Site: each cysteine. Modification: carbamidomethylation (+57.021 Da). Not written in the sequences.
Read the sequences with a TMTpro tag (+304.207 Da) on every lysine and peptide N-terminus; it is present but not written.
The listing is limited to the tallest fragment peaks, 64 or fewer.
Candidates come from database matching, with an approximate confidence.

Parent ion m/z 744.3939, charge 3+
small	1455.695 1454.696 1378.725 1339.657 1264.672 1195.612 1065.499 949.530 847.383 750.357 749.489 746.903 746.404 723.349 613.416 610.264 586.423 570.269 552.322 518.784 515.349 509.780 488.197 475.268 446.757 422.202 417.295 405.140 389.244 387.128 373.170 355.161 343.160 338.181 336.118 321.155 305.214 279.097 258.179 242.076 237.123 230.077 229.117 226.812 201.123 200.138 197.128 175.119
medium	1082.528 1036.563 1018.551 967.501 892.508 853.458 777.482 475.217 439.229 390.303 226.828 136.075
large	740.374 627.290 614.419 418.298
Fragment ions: 175.119 y1 +R, 338.181 y2 +Y, 439.229 y3 +T, 570.269 y4 +M, 627.290 y5 +G, 740.374 y6 +I, 853.458 y7 +I, 967.501 y8 +N, 1082.528 y9 +D, 1195.612 y10 +L, 1339.657 y12 +GS, 1454.696 y13 +D, 418.298 b1 +I, 515.349 b2 +P, 614.419 b3 +V, 777.482 b4 +Y, 892.508 b5 +D, 949.530 b6 +G, 1036.563 b7 +S, 1264.672 b9 +LD, 1378.725 b10 +N, 321.155 y2-NH3, 422.202 y3-NH3, 610.264 y5-NH3, 723.349 y6-NH3, 1065.499 y9-NH3, 1018.551 b7-H2O, 390.303 a1, 586.423 a3, 749.489 a4, 197.128 int. PV, 201.123 int. SL, 229.117 int. LD, 230.077 int. DN, 279.097 int. YD, 336.118 int. YDG, 343.160 int. LDN, 373.170 int. DGSL, 475.217 int. PVYD, 136.075 immonium Y, 305.214 tag ion, 1455.695 y13 isotope
Candidates, best first:
* IPVYDGSLDNIIGMTYR	99%
Modified residues: only the fixed ones; Elemental formula: C94[13C]7H160N22[15N]2O30S; Monoisotopic mass: 2230.1628 Da; Error: -1.3 ppm; Share of listed intensity explained: 87%; Cleavages seen: 16 of 16; Taxon: Bdellovibrio bacteriovorus; Order taken from the database: none

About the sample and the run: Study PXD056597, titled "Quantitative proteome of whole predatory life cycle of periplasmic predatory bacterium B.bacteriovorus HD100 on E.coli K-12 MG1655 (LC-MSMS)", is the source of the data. The sample material stems from Bdellovibrio bacteriovorus HD100. Conditions of this sample: strain: HD100 and K-12 MG1655; material: cell pellet; genotype: wild type; medium: Ca/HEPES buffer. Proteolysis was carried out with trypsin. The mass spectrometer used for acquisition was Orbitrap Fusion Lumos.